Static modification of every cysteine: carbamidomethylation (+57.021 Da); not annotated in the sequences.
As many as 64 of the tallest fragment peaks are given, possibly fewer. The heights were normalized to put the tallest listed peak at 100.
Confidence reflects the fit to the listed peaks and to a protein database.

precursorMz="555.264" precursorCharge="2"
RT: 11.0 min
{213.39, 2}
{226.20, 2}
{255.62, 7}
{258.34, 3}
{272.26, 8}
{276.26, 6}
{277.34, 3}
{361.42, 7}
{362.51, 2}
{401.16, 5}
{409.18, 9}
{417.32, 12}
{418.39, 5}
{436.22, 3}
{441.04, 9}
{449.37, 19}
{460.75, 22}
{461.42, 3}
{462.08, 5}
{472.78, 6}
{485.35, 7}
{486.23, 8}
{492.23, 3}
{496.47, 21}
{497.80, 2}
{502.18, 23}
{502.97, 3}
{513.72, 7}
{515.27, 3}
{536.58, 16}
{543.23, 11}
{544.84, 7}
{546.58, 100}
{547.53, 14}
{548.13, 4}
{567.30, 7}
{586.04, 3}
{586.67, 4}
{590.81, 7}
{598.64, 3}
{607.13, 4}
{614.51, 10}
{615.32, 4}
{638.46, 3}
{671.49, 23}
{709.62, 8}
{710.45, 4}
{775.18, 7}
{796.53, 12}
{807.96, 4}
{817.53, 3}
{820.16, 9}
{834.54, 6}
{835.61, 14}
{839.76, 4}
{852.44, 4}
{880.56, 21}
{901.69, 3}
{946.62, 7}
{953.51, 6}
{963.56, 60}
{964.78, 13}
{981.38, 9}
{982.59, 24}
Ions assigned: 276.26: y2 +EK, 496.47: y4 +GY, 567.30: y5 +A, 638.46: y6 +A, 709.62: y7 +A, 953.51: y9 +DE, 272.26: b2 +RD, 543.23: b5 +EAA, 614.51: b6 +A, 671.49: b7 +G, 834.54: b8 +Y, 963.56: b9 +E, 258.34: y2-H2O, 817.53: b8-NH3, 946.62: b9-NH3, 546.58: precursor-H2O++, 615.32: b6 isotope, 710.45: y7 isotope
Top candidate: RDEAAAGYEK - 0.99
Elemental formula: C46H72N14O18 | Calculated monoisotopic mass: 1108.5149 Da | Share of listed intensity explained: 44% | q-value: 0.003

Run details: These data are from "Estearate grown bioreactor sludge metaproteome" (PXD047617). Experimental condition: organism: bioreactor sludge metagenome; material: anaerobic bioreactor sludge; extract: SDS-PAGE gel fraction, trypsin digest; method: nanoLC-MS/MS, LTQ-Orbitrap. Digested with trypsin. Peptides were fragmented with CID. Low-resolution MS/MS; allow 0.5 m/z on fragment masses.